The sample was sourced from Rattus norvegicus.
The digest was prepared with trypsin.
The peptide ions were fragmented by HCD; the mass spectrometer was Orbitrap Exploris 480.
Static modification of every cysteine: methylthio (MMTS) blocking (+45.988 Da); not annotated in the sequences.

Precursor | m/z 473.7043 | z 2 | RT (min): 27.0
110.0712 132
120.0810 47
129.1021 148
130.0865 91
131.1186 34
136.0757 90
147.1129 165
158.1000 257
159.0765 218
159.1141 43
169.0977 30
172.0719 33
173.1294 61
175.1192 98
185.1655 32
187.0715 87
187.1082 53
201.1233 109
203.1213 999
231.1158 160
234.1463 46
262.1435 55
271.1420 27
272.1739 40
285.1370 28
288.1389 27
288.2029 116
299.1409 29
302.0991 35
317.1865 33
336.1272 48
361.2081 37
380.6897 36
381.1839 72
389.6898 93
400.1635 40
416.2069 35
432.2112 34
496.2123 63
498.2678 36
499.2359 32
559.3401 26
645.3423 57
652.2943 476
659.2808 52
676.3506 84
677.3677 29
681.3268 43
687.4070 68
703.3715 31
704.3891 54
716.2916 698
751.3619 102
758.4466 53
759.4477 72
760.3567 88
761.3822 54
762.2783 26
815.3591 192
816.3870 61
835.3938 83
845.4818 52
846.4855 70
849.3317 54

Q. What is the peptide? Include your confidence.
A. MVGYDM(ox)SK [near certain, 99%]

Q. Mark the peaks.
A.
129.1021: y1-H2O
130.0865: y1-NH3
136.0757: imm(Y)
147.1129: y1
203.1213: a2
231.1158: b2
234.1463: y2
288.1389: b3
381.1839: y3
432.2112: y4-CH4SO
496.2123: y4
652.2943: y6-CH4SO
659.2808: y5
716.2916: y6
751.3619: y7-CH4SO
815.3591: y7
Likely also present: DADFHVDK/2 at m/z 473.72, with b2 187.0715, b3 302.0991, y3 361.2081, y4 498.2678, y5 645.3423